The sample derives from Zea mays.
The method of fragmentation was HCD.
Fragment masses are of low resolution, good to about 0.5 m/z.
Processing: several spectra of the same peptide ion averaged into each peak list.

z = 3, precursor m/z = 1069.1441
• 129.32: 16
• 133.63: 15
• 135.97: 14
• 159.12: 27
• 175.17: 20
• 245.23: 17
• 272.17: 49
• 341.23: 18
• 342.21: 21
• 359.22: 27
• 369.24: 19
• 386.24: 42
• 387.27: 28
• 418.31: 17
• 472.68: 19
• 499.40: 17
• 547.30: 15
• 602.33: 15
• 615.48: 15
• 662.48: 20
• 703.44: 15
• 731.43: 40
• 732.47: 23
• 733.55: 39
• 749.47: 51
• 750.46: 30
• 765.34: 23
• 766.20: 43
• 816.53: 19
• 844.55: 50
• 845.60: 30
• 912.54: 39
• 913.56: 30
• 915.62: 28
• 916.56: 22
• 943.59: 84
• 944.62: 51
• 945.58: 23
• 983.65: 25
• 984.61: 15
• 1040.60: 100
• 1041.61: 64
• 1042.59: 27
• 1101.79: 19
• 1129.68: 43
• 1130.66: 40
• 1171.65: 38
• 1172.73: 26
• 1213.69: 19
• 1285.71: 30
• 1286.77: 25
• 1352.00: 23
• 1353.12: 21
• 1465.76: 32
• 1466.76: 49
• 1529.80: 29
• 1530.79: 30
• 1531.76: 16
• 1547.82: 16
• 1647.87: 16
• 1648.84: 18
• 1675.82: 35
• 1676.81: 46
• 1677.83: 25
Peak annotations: 175.17: y1 +R; 272.17: y2 +P; 386.24: y3 +N; 499.40: y4 +I; 662.48: y5 +Y; 749.47: y6 +S; 912.54: y7 +Y; 983.65: y8 +A; 1040.60: y9 +G; 1171.65: y10 +M; 1285.71: y11 +N; 1529.80: y13 +PM(+15.99); 765.34: y13++; 602.33: b5; 731.43: b6 +E; 844.55: b7 +I; 943.59: b8 +V; 1129.68: b9 +W; 1547.82: b12 +C(+57.02)Q(+0.98)E; 1676.81: b13 +E; 369.24: y3-NH3; 703.44: a6; 816.53: a7; 915.62: a8; 159.12: imm. W; 750.46: y6 isotope; 845.60: b7 isotope; 944.62: b8 isotope; 984.61: y8 isotope; 1041.61: y9 isotope; 1172.73: y10 isotope; 1286.77: y11 isotope; 1677.83: b13 isotope
Best match: RYPNAEIVWC(+57.02)Q(+0.98)EEPM(+15.99)NMGAYSYINPR
Assignment confidence: leaning
Lower-ranked matches: RYPNAEIVWC(+57.02)QEEPM(+15.99)N(+0.98)MGAYSYINPR (doubtful)
The doubt is over which residue is modified.